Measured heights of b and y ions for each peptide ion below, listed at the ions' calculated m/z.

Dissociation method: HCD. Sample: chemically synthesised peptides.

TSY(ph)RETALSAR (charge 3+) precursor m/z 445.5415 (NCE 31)
175.12  120 [y1]
189.09  40 [b2]
223.64  20 [y4^2+]
246.16  40 [y2]
333.19  320 [y3]
359.13  20 [b5^2+]
409.66  30 [b6^2+]
446.27  300 [y4]
452.25  40 [y8^2+]
517.31  200 [y5]
573.77  450 [y9^2+]
588.22  30 [b4]
617.28  999 [y10^2+]
618.36  50 [y6]
717.26  40 [b5]
747.40  30 [y7]
818.31  20 [b6]
889.35  40 [b7]

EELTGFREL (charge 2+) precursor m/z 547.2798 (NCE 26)
132.10  90 [y1]
259.09  380 [b2]
361.70  100 [y6^2+]
372.18  60 [b3]
417.25  140 [y3]
418.24  80 [y7^2+]
473.22  50 [b4]
564.31  160 [y4]
621.34  969 [y5]
722.38  999 [y6]
833.42  30 [b7]
835.47  480 [y7]
964.51  20 [y8]

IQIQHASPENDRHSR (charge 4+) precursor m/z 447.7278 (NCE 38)
175.12  290 [y1]
200.11  30 [y3^2+]
242.15  240 [b2]
262.15  100 [y2]
278.16  330 [y4^2+]
392.69  190 [y6^2+]
399.21  250 [y3]
435.87  230 [y11^3+]
457.22  40 [y7^2+]
505.74  430 [y8^2+]
549.26  639 [y9^2+]
555.31  130 [y4]
584.78  999 [y10^2+]
653.31  500 [y11^2+]
717.34  90 [y12^2+]
784.38  10 [y6]
1010.48  20 [y8]

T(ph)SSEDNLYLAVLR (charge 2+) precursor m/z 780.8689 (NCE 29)
175.12  190 [y1]
288.20  270 [y2]
387.27  260 [y3]
458.31  380 [y4]
571.39  579 [y5]
734.46  999 [y6]
847.54  270 [y7]
961.58  330 [y8]
1076.61  300 [y9]
1205.65  360 [y10]
1292.68  90 [y11]

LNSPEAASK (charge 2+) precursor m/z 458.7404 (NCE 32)
147.11  170 [y1]
228.13  659 [b2]
234.14  150 [y2]
301.66  290 [y6^2+]
305.18  190 [y3]
315.17  150 [b3]
345.18  30 [y7^2+]
376.22  250 [y4]
505.26  190 [y5]
602.31  879 [y6]
689.35  999 [y7]
803.39  480 [y8]